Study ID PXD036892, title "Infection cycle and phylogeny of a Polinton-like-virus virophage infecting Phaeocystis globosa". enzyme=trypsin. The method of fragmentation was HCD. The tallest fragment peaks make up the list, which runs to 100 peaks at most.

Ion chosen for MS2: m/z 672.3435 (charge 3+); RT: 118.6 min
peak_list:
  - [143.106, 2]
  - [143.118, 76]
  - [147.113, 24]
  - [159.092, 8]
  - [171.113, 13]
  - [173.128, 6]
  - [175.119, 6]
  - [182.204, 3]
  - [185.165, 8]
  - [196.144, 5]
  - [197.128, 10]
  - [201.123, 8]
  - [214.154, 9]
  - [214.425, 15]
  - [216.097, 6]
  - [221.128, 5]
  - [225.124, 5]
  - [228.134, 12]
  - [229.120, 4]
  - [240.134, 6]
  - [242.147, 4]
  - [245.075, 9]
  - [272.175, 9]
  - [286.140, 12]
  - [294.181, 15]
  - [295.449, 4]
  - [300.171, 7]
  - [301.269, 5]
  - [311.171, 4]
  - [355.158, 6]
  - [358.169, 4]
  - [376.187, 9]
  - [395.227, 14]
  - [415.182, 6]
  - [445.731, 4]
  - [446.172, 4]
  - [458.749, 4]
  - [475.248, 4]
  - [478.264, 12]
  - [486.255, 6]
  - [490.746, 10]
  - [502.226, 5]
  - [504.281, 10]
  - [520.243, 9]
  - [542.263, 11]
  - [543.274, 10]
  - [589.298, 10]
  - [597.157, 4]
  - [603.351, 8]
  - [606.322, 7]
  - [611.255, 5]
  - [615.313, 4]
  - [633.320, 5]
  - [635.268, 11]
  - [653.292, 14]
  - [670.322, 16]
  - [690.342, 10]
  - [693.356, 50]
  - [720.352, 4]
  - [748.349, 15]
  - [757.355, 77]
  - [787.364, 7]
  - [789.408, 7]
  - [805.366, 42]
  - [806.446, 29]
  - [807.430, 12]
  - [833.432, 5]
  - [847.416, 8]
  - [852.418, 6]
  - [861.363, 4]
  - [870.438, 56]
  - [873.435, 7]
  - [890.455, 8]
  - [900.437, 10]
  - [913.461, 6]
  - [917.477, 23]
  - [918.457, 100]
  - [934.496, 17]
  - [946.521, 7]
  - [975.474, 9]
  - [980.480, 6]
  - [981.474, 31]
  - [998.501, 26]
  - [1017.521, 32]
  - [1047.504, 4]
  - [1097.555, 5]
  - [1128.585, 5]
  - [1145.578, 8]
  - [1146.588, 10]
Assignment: GIDEKFDLVQLSQM(ox)TFK [very strong]
Modifications: oxidation on M14
Calculated monoisotopic mass: 2014.0081 Da
Mass error: +0.3 ppm
Matched intensity: 71%
Cleavages seen: 15 of 16
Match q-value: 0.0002
Source protein: 1-deoxy-D-xylulose 5-phosphate reductoisomerase, apicoplastic (PANT1444_LOCUS19173, A0A7S0I114)
Protein positions: 496-512
Measured neutral mass: 2014.009 Da
Order not shown by the fragments: G1-I2
Identified fragments: y1 147.11; y2 294.18; y3 395.23; y4 542.26; y5 670.32; y6 757.36; y7 870.44; y8 998.50; y9 1097.56; b2 171.11; b3 286.14; b4 415.18; b5 543.27; b6 690.34; b7 805.37; b8 918.46; b9 1017.52; b10 1145.58; y4-CH4SO 478.26; y5-CH4SO 606.32; y5-NH3 653.29; y6-CH4SO 693.36; y8-CH4SO 934.50; y8-H2O 980.48; y8-NH3 981.47; y8-H2O 2+ 490.75; b7-H2O 787.36; b8-H2O 900.44; a2 143.12; a8 890.46; int. LS-CO 173.13; int. LS 201.12; int. QL-CO 214.15; int. SQ 216.10; int. VQ 228.13; int. ID 229.12; int. QL 242.15; int. DE 245.08; int. FDL 376.19; int. IDEK 486.26; int. KFDL 504.28; int. DEKF 520.24; b10 13C 1146.59